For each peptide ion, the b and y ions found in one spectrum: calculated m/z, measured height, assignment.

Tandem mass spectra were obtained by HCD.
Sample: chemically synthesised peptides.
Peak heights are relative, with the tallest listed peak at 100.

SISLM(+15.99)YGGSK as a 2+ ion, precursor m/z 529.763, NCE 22
m/z = 201.123 | ab = 46.00 | assignment = b2 / m/z = 288.155 | ab = 7.00 | assignment = b3 / m/z = 348.188 | ab = 2.00 | assignment = y4 / m/z = 429.705 | ab = 28.00 | assignment = y8++ / m/z = 486.247 | ab = 3.00 | assignment = y9++ / m/z = 511.251 | ab = 6.00 | assignment = y5 /
m/z = 548.275 | ab = 1.00 | assignment = b5 / m/z = 658.286 | ab = 12.00 | assignment = y6 / m/z = 771.371 | ab = 9.00 | assignment = y7 / m/z = 858.403 | ab = 100.00 | assignment = y8

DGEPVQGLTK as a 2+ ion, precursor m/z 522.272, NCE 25
m/z = 147.113 | ab = 2.00 | assignment = y1 / m/z = 173.056 | ab = 16.00 | assignment = b2 / m/z = 248.160 | ab = 4.00 | assignment = y2 / m/z = 302.098 | ab = 29.00 | assignment = b3 / m/z = 371.727 | ab = 79.00 | assignment = y7++ / m/z = 418.266 | ab = 6.00 | assignment = y4 /
m/z = 498.219 | ab = 1.00 | assignment = b5 / m/z = 546.325 | ab = 8.00 | assignment = y5 / m/z = 645.393 | ab = 4.00 | assignment = y6 / m/z = 742.446 | ab = 100.00 | assignment = y7 / m/z = 871.488 | ab = 1.00 | assignment = y8

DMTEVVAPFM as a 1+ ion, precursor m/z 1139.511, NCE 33
m/z = 150.058 | ab = 3.12 | assignment = y1 / m/z = 247.075 | ab = 37.50 | assignment = b2 / m/z = 297.127 | ab = 51.03 | assignment = y2 / m/z = 348.122 | ab = 43.75 | assignment = b3 / m/z = 394.180 | ab = 93.75 | assignment = y3 / m/z = 465.217 | ab = 40.62 | assignment = y4 /
m/z = 477.165 | ab = 100.00 | assignment = b4 / m/z = 576.233 | ab = 80.22 | assignment = b5 / m/z = 675.302 | ab = 10.42 | assignment = b6

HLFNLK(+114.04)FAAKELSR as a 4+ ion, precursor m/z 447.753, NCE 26
m/z = 175.119 | ab = 2.00 | assignment = y1 / m/z = 251.150 | ab = 10.00 | assignment = b2 / m/z = 262.151 | ab = 5.00 | assignment = y2 / m/z = 316.690 | ab = 4.00 | assignment = y5++ / m/z = 352.208 | ab = 7.00 | assignment = y6++ / m/z = 375.235 | ab = 8.00 | assignment = y3 /
m/z = 387.727 | ab = 16.00 | assignment = y7++ / m/z = 388.556 | ab = 4.00 | assignment = y9+++ / m/z = 398.219 | ab = 6.00 | assignment = b3 / m/z = 426.251 | ab = 11.00 | assignment = y10+++ / m/z = 434.245 | ab = 11.00 | assignment = b6++ / m/z = 461.261 | ab = 100.00 | assignment = y8++ /
m/z = 504.278 | ab = 15.00 | assignment = y4 / m/z = 507.780 | ab = 1.00 | assignment = b7++ / m/z = 512.262 | ab = 24.00 | assignment = b4 / m/z = 550.982 | ab = 1.00 | assignment = y13+++ / m/z = 578.817 | ab = 1.00 | assignment = b9++ / m/z = 582.330 | ab = 34.01 | assignment = y9++ /
m/z = 625.346 | ab = 14.00 | assignment = b5 / m/z = 632.373 | ab = 4.00 | assignment = y5 / m/z = 638.872 | ab = 6.00 | assignment = y10++ / m/z = 695.894 | ab = 1.00 | assignment = y11++ / m/z = 703.410 | ab = 5.00 | assignment = y6 / m/z = 774.447 | ab = 3.00 | assignment = y7 /
m/z = 921.515 | ab = 1.00 | assignment = y8

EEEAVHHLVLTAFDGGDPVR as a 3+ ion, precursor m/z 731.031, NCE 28
m/z = 175.119 | ab = 13.00 | assignment = y1 / m/z = 259.092 | ab = 14.00 | assignment = b2 / m/z = 371.240 | ab = 100.00 | assignment = y3 / m/z = 388.135 | ab = 4.00 | assignment = b3 / m/z = 416.683 | ab = 8.00 | assignment = b7++ / m/z = 431.706 | ab = 4.00 | assignment = y8++ /
m/z = 473.225 | ab = 29.00 | assignment = b8++ / m/z = 486.267 | ab = 4.00 | assignment = y4 / m/z = 522.759 | ab = 42.99 | assignment = b9++ / m/z = 543.289 | ab = 10.00 | assignment = y5 / m/z = 579.301 | ab = 26.00 | assignment = b10++ / m/z = 600.310 | ab = 81.01 | assignment = y6 /
m/z = 629.825 | ab = 21.00 | assignment = b11++ / m/z = 665.344 | ab = 25.00 | assignment = b12++ / m/z = 715.337 | ab = 97.02 | assignment = y7 / m/z = 796.391 | ab = 7.00 | assignment = b14++ / m/z = 817.426 | ab = 5.00 | assignment = y15++ / m/z = 832.358 | ab = 18.01 | assignment = b7 /
m/z = 862.405 | ab = 99.02 | assignment = y8 / m/z = 866.960 | ab = 2.00 | assignment = y16++ / m/z = 902.479 | ab = 9.00 | assignment = y17++ / m/z = 933.442 | ab = 52.00 | assignment = y9 / m/z = 945.442 | ab = 18.01 | assignment = b8 / m/z = 967.000 | ab = 7.00 | assignment = y18++ /
m/z = 1034.490 | ab = 50.98 | assignment = y10 / m/z = 1044.511 | ab = 26.00 | assignment = b9 / m/z = 1147.574 | ab = 30.00 | assignment = y11 / m/z = 1157.595 | ab = 11.00 | assignment = b10 / m/z = 1246.643 | ab = 9.00 | assignment = y12 / m/z = 1329.680 | ab = 3.00 | assignment = b12 /
m/z = 1359.727 | ab = 4.00 | assignment = y13

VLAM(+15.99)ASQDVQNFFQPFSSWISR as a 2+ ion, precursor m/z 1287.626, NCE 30
m/z = 175.119 | ab = 4.00 | assignment = y1 / m/z = 213.160 | ab = 3.00 | assignment = b2 / m/z = 262.151 | ab = 15.00 | assignment = y2 / m/z = 284.197 | ab = 5.00 | assignment = b3 / m/z = 375.235 | ab = 4.00 | assignment = y3 / m/z = 431.232 | ab = 3.00 | assignment = b4 /
m/z = 561.314 | ab = 9.00 | assignment = y4 / m/z = 648.346 | ab = 4.00 | assignment = y5 / m/z = 717.360 | ab = 3.00 | assignment = b7 / m/z = 735.378 | ab = 9.00 | assignment = y6 / m/z = 832.387 | ab = 10.00 | assignment = b8 / m/z = 882.447 | ab = 4.00 | assignment = y7 /
m/z = 931.455 | ab = 9.00 | assignment = b9 / m/z = 979.500 | ab = 100.00 | assignment = y8 / m/z = 1107.558 | ab = 21.00 | assignment = y9 / m/z = 1254.627 | ab = 20.00 | assignment = y10 / m/z = 1320.625 | ab = 4.00 | assignment = b12 / m/z = 1401.695 | ab = 10.00 | assignment = y11 /
m/z = 1515.738 | ab = 9.00 | assignment = y12 / m/z = 1643.797 | ab = 10.00 | assignment = y13

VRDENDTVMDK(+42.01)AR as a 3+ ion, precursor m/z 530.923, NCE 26
m/z = 175.119 | ab = 2.00 | assignment = y1 / m/z = 246.156 | ab = 4.00 | assignment = y2 / m/z = 331.668 | ab = 18.01 | assignment = y5++ / m/z = 365.162 | ab = 4.00 | assignment = b6++ / m/z = 381.202 | ab = 4.00 | assignment = y6++ / m/z = 415.686 | ab = 21.00 | assignment = b7++ /
m/z = 416.262 | ab = 10.00 | assignment = y3 / m/z = 465.220 | ab = 2.00 | assignment = b8++ / m/z = 500.246 | ab = 2.00 | assignment = b4 / m/z = 531.289 | ab = 46.00 | assignment = y4 / m/z = 614.289 | ab = 4.00 | assignment = b5 / m/z = 662.329 | ab = 100.00 | assignment = y5 /
m/z = 729.316 | ab = 16.00 | assignment = b6 / m/z = 761.397 | ab = 22.00 | assignment = y6 / m/z = 830.364 | ab = 36.01 | assignment = b7 / m/z = 862.445 | ab = 3.00 | assignment = y7 / m/z = 929.432 | ab = 23.00 | assignment = b8 / m/z = 1060.473 | ab = 1.00 | assignment = b9

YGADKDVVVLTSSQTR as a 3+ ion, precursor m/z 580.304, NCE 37
m/z = 175.119 | ab = 13.00 | assignment = y1 / m/z = 221.092 | ab = 7.00 | assignment = b2 / m/z = 276.167 | ab = 6.00 | assignment = y2 / m/z = 292.129 | ab = 4.00 | assignment = b3 / m/z = 375.177 | ab = 3.00 | assignment = b7++ / m/z = 404.225 | ab = 6.00 | assignment = y3 /
m/z = 407.156 | ab = 7.00 | assignment = b4 / m/z = 424.711 | ab = 2.00 | assignment = b8++ / m/z = 491.257 | ab = 25.00 | assignment = y4 / m/z = 535.251 | ab = 8.00 | assignment = b5 / m/z = 578.289 | ab = 60.01 | assignment = y5 / m/z = 650.278 | ab = 13.00 | assignment = b6 /
m/z = 679.337 | ab = 100.00 | assignment = y6 / m/z = 749.346 | ab = 38.99 | assignment = b7 / m/z = 792.421 | ab = 48.00 | assignment = y7 / m/z = 848.415 | ab = 52.98 | assignment = b8 / m/z = 891.489 | ab = 18.01 | assignment = y8 / m/z = 947.483 | ab = 20.00 | assignment = b9 /
m/z = 990.558 | ab = 2.00 | assignment = y9 / m/z = 1060.567 | ab = 2.00 | assignment = b10